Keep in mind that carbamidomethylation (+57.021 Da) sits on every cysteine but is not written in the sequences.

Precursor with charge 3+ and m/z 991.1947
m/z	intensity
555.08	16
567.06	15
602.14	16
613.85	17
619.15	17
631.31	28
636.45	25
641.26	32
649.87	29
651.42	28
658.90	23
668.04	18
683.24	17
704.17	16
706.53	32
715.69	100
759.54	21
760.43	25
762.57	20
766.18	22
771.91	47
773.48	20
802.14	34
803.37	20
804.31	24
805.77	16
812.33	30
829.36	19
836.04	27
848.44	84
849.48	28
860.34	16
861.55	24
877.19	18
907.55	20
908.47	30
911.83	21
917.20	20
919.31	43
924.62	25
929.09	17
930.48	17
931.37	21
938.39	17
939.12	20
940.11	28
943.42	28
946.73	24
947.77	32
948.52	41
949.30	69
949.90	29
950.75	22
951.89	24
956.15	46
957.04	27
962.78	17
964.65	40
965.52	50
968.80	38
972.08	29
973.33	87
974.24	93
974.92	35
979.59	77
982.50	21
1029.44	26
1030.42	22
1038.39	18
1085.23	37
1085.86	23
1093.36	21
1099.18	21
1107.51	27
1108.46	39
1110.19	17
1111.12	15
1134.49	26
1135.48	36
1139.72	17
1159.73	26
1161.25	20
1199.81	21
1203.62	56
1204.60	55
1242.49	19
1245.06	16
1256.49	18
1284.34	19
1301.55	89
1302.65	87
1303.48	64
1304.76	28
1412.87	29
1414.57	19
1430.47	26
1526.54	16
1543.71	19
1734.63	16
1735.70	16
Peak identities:
m/z 567.06: b5
m/z 658.90: b12++
m/z 704.17: b6
m/z 706.53: b13-H2O++ or y13-H2O++
m/z 715.69: y13++ or b13++
m/z 759.54: y7
m/z 771.91: y14++ or b14++
m/z 836.04: b15++
m/z 848.44: y23+++
m/z 860.34: y8
m/z 907.55: y17++
m/z 972.08: y18++
m/z 1029.44: b9
m/z 1030.42: b9 isotope
m/z 1085.23: y20++
m/z 1134.49: y21++
m/z 1203.62: y22++
m/z 1301.55: y12
m/z 1302.65: y12 isotope
Proposed peptides:
* SLNDHHVLLEGTLLKPNMVTPGSENKK - almost certain, 99%
Modified residues: none | Formula: C129H215N37O41S | Calculated monoisotopic mass: 2970.5597 Da | Mass error: +0.9 ppm | Order not fixed by the main ion series: S1-D4, G11-T12, L13-K15, P16-V19, P21-K27

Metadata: Untargeted LC-MS runs of samples labelled Opuntia (prickly pear cactus), in two groups coded E and EndoR that were acquired on different occasions. Digestion was done with trypsin. Fragmentation type: CID. Fragments were measured at unit resolution, so match them within 0.5 m/z.